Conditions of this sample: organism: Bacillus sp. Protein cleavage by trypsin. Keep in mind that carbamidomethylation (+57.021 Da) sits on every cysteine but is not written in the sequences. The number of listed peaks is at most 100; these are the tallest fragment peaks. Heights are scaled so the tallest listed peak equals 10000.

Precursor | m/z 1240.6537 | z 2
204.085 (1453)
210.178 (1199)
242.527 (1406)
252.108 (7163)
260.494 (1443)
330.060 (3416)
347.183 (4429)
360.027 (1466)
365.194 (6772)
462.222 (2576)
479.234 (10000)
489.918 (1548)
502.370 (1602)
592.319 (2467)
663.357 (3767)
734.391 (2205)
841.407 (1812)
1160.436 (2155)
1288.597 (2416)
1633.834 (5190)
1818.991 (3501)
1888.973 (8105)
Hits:
#1 INHNIAALNTLNRLSSNNSASQK: 0.90
PTMs: none; Formula: C102H174N36O36; Calculated monoisotopic mass: 2479.2891 Da; Intensity explained: 66%; Cleavages seen: 6 of 22; Stretches of unproven order: I1-H3, N9-K23
Peaks accounted for: int. NH 252.11, b3-H2O 347.18, b3 365.19, b4 479.23, b5 592.32, b6 663.36, b7 734.39, y15 1633.83, y18 1888.97